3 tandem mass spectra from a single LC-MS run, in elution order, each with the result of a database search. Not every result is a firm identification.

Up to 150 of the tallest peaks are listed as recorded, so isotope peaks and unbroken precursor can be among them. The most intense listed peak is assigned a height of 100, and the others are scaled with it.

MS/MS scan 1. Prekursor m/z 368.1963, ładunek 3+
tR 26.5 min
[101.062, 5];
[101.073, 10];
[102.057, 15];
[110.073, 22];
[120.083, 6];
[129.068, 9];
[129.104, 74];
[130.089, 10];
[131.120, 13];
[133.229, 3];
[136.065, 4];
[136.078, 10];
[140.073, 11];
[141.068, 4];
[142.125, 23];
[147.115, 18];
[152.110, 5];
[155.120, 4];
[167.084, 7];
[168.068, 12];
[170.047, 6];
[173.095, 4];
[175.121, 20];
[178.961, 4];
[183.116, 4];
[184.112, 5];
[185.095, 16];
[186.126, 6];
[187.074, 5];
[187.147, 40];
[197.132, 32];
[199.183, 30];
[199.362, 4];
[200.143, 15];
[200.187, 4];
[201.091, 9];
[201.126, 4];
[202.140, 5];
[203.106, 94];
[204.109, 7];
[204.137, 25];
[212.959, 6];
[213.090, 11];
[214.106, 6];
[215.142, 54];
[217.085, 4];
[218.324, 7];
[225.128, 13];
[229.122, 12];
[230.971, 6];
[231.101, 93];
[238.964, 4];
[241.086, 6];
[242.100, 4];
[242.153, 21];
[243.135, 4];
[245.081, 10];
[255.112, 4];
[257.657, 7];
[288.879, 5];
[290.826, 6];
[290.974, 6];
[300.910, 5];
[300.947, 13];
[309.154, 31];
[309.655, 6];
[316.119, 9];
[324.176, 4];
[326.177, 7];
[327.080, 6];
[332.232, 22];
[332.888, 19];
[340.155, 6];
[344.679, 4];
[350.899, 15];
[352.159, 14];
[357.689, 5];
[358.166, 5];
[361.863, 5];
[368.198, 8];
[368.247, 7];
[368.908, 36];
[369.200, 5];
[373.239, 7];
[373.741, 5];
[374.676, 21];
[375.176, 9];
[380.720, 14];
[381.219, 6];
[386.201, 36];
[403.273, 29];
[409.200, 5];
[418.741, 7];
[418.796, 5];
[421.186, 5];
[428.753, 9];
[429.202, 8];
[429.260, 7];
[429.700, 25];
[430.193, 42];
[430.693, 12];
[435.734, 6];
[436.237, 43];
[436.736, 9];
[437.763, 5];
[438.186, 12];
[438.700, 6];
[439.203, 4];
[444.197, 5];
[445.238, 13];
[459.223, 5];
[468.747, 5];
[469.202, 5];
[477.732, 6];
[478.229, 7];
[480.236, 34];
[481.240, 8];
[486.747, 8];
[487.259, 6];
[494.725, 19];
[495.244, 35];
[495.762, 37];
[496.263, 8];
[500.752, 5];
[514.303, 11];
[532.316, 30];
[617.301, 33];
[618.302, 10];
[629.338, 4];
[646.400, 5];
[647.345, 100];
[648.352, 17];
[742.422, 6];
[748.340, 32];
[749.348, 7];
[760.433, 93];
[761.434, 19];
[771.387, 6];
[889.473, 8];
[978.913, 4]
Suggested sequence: ILQMHAN[Ammonia-loss]HR (70%)
Measured neutral mass: 1101.567 Da
Peak assignments: 101.07 (immonium Q), 110.07 (immonium H), 175.12 (y1), 199.18 (a2), 200.19 (a2 iso1), 309.15 (y5²⁺), 309.66 (y5²⁺ iso1), 368.20 (parent³⁺), 374.68 (y6²⁺), 375.18 (y6²⁺ iso1), 409.20 (y3), 430.19 (y7-NH3²⁺), 430.69 (y7-NH3²⁺ iso1), 438.70 (y7²⁺), 439.20 (y7²⁺ iso1), 480.24 (y4), 481.24 (y4 iso1), 495.24 (y8²⁺), 617.30 (y5), 618.30 (y5 iso1), 748.34 (y6), 749.35 (y6 iso1)

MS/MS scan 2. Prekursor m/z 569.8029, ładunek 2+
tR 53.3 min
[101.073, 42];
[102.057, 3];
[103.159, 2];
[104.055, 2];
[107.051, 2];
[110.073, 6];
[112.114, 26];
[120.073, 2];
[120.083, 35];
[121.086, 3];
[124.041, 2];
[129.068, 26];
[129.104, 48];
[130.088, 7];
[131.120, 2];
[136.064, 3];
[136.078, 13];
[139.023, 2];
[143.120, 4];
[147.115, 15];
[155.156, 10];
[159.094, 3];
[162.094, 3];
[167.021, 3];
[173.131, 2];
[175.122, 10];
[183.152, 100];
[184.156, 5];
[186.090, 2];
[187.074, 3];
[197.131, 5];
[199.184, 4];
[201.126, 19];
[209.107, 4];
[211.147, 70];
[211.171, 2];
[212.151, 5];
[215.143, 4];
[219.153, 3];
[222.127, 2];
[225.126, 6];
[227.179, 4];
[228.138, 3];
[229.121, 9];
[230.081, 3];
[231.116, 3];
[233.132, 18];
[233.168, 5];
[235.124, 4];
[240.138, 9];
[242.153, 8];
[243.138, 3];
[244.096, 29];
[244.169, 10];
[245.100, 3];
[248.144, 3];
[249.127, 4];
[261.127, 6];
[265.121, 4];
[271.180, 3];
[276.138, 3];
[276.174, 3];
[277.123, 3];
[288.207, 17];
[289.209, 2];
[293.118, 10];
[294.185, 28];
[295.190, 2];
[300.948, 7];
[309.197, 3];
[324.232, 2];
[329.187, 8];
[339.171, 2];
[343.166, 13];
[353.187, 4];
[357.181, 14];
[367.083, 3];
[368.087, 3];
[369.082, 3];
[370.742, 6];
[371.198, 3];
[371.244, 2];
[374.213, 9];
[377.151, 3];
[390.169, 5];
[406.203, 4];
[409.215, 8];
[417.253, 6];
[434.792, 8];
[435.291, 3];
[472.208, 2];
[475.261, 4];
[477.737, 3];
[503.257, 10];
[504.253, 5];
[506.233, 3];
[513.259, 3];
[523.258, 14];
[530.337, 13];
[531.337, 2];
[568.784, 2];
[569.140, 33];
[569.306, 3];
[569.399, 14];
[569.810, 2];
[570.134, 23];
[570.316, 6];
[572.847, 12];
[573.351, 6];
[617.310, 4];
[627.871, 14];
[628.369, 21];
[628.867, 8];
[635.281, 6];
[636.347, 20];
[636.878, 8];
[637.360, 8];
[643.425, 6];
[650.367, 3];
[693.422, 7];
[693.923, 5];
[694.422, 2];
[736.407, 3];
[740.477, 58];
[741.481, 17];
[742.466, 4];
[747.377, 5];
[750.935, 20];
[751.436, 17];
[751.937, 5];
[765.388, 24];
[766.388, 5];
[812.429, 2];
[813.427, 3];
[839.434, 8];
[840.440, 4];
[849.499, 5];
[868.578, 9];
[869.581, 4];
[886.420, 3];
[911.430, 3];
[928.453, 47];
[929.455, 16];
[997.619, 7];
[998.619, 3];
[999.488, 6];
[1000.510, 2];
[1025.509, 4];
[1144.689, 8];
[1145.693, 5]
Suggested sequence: [Delta:H(2)C(2)]-LAYEINDFK (80%)
Measured neutral mass: 1137.591 Da
Peak assignments: 102.06 (immonium E), 112.11 (a1), 120.08 (immonium F), 121.09 (immonium F iso1), 129.10 (y1-H2O), 130.09 (y1-NH3), 136.08 (immonium Y), 147.12 (y1), 183.15 (a2), 184.16 (a2 iso1), 211.15 (b2), 212.15 (b2 iso1), 276.17 (y2-H2O), 294.19 (y2), 295.19 (y2 iso1), 339.17 (EIN-H2O internal), 343.17 (IND internal), 357.18 (EIN internal), 374.21 (b3), 377.15 (NDF internal), 406.20 (YEI internal), 409.22 (y3), 472.21 (EIND internal), 475.26 (a4), 503.26 (b4), 506.23 (y4-NH3), 523.26 (y4), 636.35 (y5), 747.38 (y6-H2O), 765.39 (y6), 766.39 (y6 iso1), 911.43 (y7-NH3), 928.45 (y7), 929.46 (y7 iso1), 999.49 (y8)

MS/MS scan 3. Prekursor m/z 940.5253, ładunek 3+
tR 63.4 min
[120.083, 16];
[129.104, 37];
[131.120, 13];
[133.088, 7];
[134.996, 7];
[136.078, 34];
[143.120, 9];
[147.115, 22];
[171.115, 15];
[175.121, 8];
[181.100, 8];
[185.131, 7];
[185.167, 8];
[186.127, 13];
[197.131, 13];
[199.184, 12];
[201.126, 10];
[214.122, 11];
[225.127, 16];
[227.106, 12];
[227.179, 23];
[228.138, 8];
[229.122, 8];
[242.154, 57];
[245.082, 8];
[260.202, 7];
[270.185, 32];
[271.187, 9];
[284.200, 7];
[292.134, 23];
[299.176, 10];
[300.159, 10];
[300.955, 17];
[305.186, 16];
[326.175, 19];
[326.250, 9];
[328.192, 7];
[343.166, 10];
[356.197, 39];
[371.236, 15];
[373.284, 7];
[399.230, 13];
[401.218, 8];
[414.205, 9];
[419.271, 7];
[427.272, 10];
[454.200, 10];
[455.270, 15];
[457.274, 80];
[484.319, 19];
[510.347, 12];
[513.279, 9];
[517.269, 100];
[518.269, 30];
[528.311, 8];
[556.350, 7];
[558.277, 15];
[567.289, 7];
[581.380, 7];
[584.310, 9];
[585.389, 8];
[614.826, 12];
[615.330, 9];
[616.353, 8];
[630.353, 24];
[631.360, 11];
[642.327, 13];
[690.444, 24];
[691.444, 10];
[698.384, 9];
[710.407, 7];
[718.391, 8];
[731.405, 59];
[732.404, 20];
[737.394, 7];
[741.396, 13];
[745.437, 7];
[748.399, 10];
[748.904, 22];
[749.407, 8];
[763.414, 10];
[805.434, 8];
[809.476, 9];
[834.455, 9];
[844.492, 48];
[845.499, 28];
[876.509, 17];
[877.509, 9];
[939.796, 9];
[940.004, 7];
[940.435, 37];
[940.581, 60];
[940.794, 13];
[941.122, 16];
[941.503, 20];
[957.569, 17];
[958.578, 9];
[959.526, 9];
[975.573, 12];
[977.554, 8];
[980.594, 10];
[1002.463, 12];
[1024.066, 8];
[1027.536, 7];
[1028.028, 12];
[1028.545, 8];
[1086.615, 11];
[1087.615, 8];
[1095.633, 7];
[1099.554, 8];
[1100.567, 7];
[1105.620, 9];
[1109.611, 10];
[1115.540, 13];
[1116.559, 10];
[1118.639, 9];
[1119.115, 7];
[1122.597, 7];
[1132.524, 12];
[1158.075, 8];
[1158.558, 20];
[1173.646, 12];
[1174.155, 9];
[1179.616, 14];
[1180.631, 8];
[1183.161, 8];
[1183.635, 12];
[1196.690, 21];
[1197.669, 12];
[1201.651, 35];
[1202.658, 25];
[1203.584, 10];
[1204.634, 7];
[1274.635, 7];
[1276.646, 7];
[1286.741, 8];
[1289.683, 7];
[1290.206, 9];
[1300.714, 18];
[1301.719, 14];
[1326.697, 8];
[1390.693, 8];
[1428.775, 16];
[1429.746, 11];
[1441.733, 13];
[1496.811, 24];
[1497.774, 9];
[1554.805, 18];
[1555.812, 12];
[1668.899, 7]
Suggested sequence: YQKPVFIVENGLGAVDELITLPDGTK via the M+3 peak (70%); alternatively YQKPVFIVEN[Deamidated]GLGAVDELITLPDGTK via the M+2 peak (30%)
Measured neutral mass: 2818.554 Da (M+3 peak)
Peak assignments, taking the likeliest candidate: 120.08 (immonium F), 129.10 (y1-H2O), 136.08 (immonium Y), 147.12 (y1), 228.14 (GLG internal), 242.15 (LGA internal), 292.13 (b2), 299.18 (GLGA internal), 300.16 (b5-NH3²⁺), 305.19 (y3), 326.18 (LPD internal), 343.17 (VEN internal), 414.21 (ENGL internal), 457.27 (ELIT internal), 517.27 (y5), 518.27 (y5 iso1), 616.35 (b5), 630.35 (y6), 631.36 (y6 iso1), 731.41 (y7), 732.40 (y7 iso1), 763.41 (b6), 844.49 (y8), 845.50 (y8 iso1), 876.51 (b7), 877.51 (b7 iso1), 957.57 (y9), 958.58 (y9 iso1), 975.57 (b8), 1086.62 (y10), 1087.62 (y10 iso1), 1183.64 (y11-H2O), 1201.65 (y11), 1202.66 (y11 iso1), 1300.71 (y12), 1301.72 (y12 iso1), 1326.70 (b25-H2O²⁺), 1428.78 (y14)

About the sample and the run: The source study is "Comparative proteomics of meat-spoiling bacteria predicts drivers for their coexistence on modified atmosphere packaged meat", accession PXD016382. Conditions of this sample: material: bacterial cells; medium: meat simulation medium; time: exponential growth phase. Enzyme used for proteolysis: trypsin. Instrument: Q Exactive HF-X, HCD.